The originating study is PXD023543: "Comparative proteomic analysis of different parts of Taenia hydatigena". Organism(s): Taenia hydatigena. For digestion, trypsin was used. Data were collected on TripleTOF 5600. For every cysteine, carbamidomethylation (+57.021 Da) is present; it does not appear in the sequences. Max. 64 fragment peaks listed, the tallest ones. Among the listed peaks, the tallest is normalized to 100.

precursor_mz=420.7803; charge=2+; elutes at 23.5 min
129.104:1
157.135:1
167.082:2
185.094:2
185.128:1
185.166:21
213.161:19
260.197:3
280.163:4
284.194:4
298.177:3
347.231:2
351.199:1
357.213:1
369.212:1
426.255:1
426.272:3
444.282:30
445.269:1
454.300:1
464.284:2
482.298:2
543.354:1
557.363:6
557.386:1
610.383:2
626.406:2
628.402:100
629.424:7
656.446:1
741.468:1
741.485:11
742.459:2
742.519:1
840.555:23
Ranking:
- VIALPSLK, probability 0.99
Modifications: none
Theoretical neutral mass: 839.5480 Da
Share of listed intensity explained: 88%
Residues whose order the peaks leave open: L7-K8
Ion assignments: 260.20 = y2, 347.23 = y3, 444.28 = y4, 557.36 = y5, 628.40 = y6, 741.49 = y7, 213.16 = b2, 284.19 = b3, 426.27 = y4-H2O, 610.38 = y6-H2O, 185.17 = a2, 840.56 = p, 157.14 = internal IA-CO, 185.13 = internal IA, 280.16 = internal LPS-H2O, 298.18 = internal LPS, 369.21 = internal ALPS